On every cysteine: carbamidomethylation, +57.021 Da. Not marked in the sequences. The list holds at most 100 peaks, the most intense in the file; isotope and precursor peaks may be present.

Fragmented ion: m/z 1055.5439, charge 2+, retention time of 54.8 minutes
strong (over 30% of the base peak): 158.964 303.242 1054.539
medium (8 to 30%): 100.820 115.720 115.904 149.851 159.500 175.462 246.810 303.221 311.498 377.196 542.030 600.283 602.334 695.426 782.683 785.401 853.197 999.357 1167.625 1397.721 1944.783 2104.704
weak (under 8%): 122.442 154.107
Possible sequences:
1) VIEEEITELPTAPSEPLDK (possible, 60%)
2) another sequence or form (possible, 40%)
Matched peaks:
1167.63	y11
785.40	y7
600.28	b5
1397.72	y13

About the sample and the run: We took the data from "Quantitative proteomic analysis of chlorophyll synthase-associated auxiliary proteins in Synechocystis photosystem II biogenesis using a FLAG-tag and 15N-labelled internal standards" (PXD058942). This sample is of Synechocystis sp. PCC 6803 origin. The sample: strain: FLAG-ChlG/ΔchlG/ΔhliC; genotype: FLAG-tagged ChlG, chlG deletion, hliC knockout; material: thylakoid membranes; treatment: high light (300 µmol photons m-2 s-1); time: 2 h high light; medium: BG11; extract: anti-FLAG pulldown of FLAG-ChlG complexes. The proteins underwent trypsin digestion. The instrument was Q Exactive HF.